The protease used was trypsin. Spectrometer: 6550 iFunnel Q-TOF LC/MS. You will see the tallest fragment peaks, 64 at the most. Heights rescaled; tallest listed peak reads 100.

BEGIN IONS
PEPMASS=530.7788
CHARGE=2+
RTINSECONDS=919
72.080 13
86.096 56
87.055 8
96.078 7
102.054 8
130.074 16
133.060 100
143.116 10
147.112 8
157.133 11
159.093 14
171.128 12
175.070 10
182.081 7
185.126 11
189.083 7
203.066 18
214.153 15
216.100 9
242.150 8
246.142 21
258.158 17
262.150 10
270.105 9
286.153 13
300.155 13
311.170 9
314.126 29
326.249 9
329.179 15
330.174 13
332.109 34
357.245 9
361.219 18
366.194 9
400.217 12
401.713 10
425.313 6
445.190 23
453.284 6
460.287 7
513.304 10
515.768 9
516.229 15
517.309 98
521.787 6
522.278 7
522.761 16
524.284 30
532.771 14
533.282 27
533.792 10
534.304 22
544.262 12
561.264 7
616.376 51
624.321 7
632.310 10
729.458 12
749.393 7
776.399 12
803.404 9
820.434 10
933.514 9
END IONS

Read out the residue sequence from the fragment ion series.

For the precursor at m/z 530.7788 in charge state 2+, the neutral mass is 1059.543 Da.

y ladder, read from the C-terminal end, beginning with water plus a proton (19.018):
y2 262.150: +243.132 = perhaps D + K, or R + S (order unknown)
y3 361.219: +99.069 = V
y4 460.287: +99.068 = V
y5 517.309: +57.022 = G
y6 616.376: +99.067 = V
y7 729.458: +113.082 = L/I
How far from the last y ion to MH+? 331.09 = a stretch that the mass alone does not identify

b series read N-terminus first; origin at a proton (1.007):
b2 203.066: +202.059 = perhaps A + M, or C + V, or D + S (order unknown)
b3 332.109: +129.043 = E
b4 445.190: +113.081 = L/I
b5 544.262: +99.072 = V

Together the steps give [gap 202.059]ELVGVV[gap 243.132], with each open stretch written as its mass. L = Leu or Ile.

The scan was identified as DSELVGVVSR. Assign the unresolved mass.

202.059 Da is DS, whose residues add up to 202.059.
243.132 Da is SR, whose residues add up to 243.133.
Total: 1059.556 Da calculated, 1059.543 Da from the precursor.

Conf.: high, 90%
Assigned peaks: y2 (262.150), y3 (361.219), y4 (460.287), y5 (517.309), y6 (616.376), y7 (729.458), b2 (203.066), b3 (332.109), b4 (445.190), b5 (544.262), a2 (175.070), prec-H2O 2+ (521.787), prec-NH3 2+ (522.278), immonium V (72.080), immonium L/I (86.096), immonium E (102.054)